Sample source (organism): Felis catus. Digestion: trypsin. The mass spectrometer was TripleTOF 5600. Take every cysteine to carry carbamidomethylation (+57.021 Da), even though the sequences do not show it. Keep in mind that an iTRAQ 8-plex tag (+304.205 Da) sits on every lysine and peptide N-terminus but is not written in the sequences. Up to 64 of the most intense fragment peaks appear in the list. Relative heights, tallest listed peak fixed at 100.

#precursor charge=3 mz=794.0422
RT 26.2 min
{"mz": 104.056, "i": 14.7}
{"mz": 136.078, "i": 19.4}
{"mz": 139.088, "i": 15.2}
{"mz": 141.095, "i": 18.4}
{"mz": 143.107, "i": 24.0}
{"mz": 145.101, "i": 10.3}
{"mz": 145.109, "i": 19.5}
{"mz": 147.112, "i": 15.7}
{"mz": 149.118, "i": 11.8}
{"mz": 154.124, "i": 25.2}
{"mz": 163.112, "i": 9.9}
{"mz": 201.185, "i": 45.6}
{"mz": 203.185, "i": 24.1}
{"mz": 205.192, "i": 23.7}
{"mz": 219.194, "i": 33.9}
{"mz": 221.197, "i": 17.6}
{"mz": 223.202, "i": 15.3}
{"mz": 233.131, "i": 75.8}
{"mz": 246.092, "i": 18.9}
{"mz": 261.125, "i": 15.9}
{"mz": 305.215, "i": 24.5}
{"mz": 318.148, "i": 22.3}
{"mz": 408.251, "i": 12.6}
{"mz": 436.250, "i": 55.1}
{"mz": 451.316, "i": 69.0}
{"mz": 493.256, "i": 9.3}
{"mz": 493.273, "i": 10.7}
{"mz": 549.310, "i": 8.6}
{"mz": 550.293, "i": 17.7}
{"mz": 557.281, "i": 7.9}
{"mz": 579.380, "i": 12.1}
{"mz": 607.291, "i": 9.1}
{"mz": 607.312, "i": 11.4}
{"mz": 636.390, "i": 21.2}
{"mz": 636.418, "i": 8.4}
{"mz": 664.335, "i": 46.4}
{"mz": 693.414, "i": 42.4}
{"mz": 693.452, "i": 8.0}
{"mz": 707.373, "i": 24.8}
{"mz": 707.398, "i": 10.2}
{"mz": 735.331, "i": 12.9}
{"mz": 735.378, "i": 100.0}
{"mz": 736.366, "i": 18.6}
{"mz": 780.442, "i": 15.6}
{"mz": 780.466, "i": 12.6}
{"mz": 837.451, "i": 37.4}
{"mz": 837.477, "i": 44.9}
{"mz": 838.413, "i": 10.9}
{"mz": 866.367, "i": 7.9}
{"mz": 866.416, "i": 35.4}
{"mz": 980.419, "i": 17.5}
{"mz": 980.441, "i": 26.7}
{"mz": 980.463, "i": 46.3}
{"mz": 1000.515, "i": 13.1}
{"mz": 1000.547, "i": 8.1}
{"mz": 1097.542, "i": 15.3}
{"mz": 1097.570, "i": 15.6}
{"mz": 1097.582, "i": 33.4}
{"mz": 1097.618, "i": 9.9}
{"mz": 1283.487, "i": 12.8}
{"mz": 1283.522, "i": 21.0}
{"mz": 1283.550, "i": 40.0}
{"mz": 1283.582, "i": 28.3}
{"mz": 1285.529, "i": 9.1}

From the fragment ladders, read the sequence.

The precursor's neutral mass is 2379.105 Da, given m/z 794.0422 and charge 3+.

The y ions, taken from the C-terminus, build up from water plus a proton (19.018):
y1 451.316: +432.298 = K(+304.21)
y2 579.380: +128.064 = Q
y3 636.390: +57.010 = G
y4 693.414: +57.024 = G
y5 780.442: +87.028 = S
y6 837.477: +57.035 = G
y7 1000.547: +163.070 = Y
y8 1097.582: +97.035 = P
What remains between the final y ion and the whole peptide (MH+)? 1282.53 = a gap of unknown composition

b series read N-terminus first; origin at a proton (1.007):
b1 436.250: +435.243 = M with the terminal +304.21
b2 493.273: +57.023 = G
b3 550.293: +57.020 = G
b4 607.312: +57.019 = G
b5 664.335: +57.023 = G
b6 735.378: +71.043 = A
b7 866.416: +131.038 = M
b8 980.463: +114.047 = N
b ion 1283.550: +303.087 = a gap of unknown composition

Reading, N- to C-terminus: MGGGGAMN[303.087]PYGSGGQK (unresolved stretches are given as masses).

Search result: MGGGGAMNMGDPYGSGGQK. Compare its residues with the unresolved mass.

- MGD: calculated 303.089, observed 303.087
The whole peptide comes to 2379.123 Da, against 2379.105 measured.

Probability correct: 0.99
Marked peaks: 104.056 immonium M, 136.078 immonium Y, 246.092 int MN, 261.125 int PY, 408.251 a1, 436.250 b1, 451.316 y1, 493.273 b2, 550.293 b3, 579.380 y2, 607.312 b4, 636.390 y3, 664.335 b5, 693.414 y4, 707.373 a6, 735.378 b6, 780.442 y5, 837.477 y6, 838.413 a7, 866.416 b7, 980.463 b8, 1000.547 y7, 1097.582 y8, 1283.550 b11